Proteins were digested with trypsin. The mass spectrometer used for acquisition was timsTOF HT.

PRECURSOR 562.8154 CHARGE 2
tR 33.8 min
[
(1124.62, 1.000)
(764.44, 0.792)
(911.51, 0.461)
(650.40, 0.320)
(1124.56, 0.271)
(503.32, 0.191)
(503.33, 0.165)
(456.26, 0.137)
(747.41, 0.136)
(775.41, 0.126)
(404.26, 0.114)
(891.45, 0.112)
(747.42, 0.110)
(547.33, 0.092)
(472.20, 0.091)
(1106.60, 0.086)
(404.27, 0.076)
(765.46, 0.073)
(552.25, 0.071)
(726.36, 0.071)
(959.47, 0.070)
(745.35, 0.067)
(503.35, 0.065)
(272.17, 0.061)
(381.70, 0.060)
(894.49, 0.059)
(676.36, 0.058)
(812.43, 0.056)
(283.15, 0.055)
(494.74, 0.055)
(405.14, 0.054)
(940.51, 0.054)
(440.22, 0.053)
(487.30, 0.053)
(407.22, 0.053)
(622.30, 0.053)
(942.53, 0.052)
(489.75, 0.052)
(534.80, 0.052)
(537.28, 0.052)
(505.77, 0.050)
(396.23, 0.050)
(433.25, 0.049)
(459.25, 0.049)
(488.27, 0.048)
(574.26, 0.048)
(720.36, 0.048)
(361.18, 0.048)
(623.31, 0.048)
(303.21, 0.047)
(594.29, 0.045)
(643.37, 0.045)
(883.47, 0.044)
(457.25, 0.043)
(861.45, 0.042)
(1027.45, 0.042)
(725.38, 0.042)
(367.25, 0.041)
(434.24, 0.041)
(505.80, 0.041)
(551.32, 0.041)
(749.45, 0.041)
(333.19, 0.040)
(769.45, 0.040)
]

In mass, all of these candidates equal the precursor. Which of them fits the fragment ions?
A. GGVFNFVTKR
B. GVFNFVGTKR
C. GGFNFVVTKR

A, GGVFNFVTKR. Matched b and y ions stand at 10 for A, 2 for B and 5 for C.

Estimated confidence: 0.99
Peak assignments:
| m/z | ion |
|---|---|
| 1124.62 | parent |
| 764.44 | y(6) |
| 911.51 | y(7) |
| 650.40 | y(5) |
| 503.33 | y(4) |
| 456.26 | y(7)++ |
| 404.26 | y(3) |
| 747.42 | y(6)-NH3 |
| 894.49 | y(7)-NH3 |
| 622.30 | b(6) |
| 361.18 | b(4) |
| 303.21 | y(2) |
| 505.80 | y(8)++ |
| 333.19 | a(4) |